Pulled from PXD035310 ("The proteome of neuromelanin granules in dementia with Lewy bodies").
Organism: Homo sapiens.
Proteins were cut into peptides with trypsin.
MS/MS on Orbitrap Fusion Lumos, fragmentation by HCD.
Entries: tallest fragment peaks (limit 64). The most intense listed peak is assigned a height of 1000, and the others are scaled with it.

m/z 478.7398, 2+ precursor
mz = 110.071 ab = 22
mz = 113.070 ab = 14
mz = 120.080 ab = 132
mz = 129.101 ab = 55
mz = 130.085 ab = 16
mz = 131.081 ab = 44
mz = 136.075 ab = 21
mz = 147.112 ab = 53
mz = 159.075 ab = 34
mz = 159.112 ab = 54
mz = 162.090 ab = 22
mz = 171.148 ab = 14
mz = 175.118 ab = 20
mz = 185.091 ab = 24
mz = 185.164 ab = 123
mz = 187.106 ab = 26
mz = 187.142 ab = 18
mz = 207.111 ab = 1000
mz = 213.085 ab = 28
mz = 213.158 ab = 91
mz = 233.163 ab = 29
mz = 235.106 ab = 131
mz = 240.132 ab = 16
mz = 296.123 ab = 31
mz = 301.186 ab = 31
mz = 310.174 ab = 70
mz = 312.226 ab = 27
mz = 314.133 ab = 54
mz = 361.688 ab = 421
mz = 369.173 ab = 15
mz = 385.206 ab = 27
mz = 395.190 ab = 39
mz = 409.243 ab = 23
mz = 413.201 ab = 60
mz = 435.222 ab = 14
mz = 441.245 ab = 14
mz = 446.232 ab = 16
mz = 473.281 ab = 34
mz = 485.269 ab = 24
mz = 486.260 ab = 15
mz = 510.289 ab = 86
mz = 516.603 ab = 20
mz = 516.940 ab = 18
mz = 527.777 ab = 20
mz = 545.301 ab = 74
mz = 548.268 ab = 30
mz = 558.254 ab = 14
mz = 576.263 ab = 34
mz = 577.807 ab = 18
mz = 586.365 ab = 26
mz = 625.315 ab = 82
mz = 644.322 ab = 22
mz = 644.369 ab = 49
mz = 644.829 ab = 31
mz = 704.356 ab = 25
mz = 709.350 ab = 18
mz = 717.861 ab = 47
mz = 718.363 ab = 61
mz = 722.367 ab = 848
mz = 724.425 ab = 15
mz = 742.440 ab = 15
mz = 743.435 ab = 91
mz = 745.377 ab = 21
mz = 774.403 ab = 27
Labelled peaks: 207.111 a2; 722.367 y6; 361.688 y6(2+); 120.080 F immonium; 235.106 b2; 510.289 y4; 625.315 y5; 310.174 y2; 413.201 int(PDTV); 129.101 y1-H2O; 314.133 int(PDT); 147.112 y1; 576.263 int(PDTVY); 296.123 int(PDT-H2O); 213.085 int(PD); 704.356 y6-H2O; 185.091 int(PD-CO); 409.243 y3; 136.075 Y immonium; 130.085 y1-NH3; 435.222 y7(2+)
Peptide call: SFPDTVYK
Conf.: 0.99
Mods: none
Elemental formula: C45H65N9O14
Error: -0.1 ppm
Share of listed intensity explained: 70%
Bonds covered: 7 of 7
Protein match: Dihydropyrimidinase-related protein 5 (DPYSL5, Q9BPU6)
Residues: 466-473
Neutral mass: 955.465 Da
Residues whose order the peaks leave open: none
Likely co-fragmented peptide: LVVVGAGGVGK, charge 2, m/z 478.30; its peaks: 213.158 b2; 312.226 b3; 545.301 y7; 644.369 y8; 743.435 y9